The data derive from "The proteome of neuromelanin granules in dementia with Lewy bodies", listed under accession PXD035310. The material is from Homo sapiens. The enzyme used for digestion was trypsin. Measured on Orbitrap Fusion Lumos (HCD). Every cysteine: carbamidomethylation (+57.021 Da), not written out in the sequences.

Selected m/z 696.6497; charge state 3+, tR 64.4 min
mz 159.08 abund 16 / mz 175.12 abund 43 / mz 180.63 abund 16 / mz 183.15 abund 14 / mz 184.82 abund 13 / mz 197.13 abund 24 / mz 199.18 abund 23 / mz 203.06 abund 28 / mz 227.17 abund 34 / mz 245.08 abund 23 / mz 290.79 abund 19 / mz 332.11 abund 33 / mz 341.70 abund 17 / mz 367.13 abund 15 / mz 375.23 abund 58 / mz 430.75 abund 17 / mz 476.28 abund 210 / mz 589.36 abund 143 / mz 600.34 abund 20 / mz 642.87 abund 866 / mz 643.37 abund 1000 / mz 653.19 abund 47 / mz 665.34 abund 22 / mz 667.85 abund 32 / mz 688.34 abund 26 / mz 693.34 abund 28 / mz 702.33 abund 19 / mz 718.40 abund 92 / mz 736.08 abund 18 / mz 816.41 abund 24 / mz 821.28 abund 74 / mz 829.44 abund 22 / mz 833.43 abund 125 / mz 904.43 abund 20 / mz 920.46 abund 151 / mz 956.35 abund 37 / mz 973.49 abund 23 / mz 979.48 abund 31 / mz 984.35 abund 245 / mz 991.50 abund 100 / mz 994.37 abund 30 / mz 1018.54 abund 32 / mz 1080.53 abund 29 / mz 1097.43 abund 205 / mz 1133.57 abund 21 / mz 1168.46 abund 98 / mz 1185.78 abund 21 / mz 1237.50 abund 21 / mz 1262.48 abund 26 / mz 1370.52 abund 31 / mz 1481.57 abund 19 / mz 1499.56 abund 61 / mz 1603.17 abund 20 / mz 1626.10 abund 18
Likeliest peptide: CN[Ammonia-loss]EEHPAYLASDEITTVR (confidence 0.70)
Fragment annotation:
| m/z | ion |
|---|---|
| 175.12 | y1 +R |
| 375.23 | y3 +TV |
| 476.28 | y4 +T |
| 589.36 | y5 +I |
| 718.40 | y6 +E |
| 833.43 | y7 +D |
| 920.46 | y8 +S |
| 991.50 | y9 +A |
| 653.19 | b5 |
| 821.28 | b7 +PA |
| 984.35 | b8 +Y |
| 1097.43 | b9 +L |
| 1168.46 | b10 +A |
| 1370.52 | b12 +SD |
| 1499.56 | b13 +E |
| 816.41 | y7-NH3 |
| 973.49 | y9-H2O |
| 1237.50 | b11-H2O |
| 956.35 | a8 |
| 159.08 | int AS |
| 203.06 | int SD |
| 245.08 | int DE |
| 332.11 | int SDE |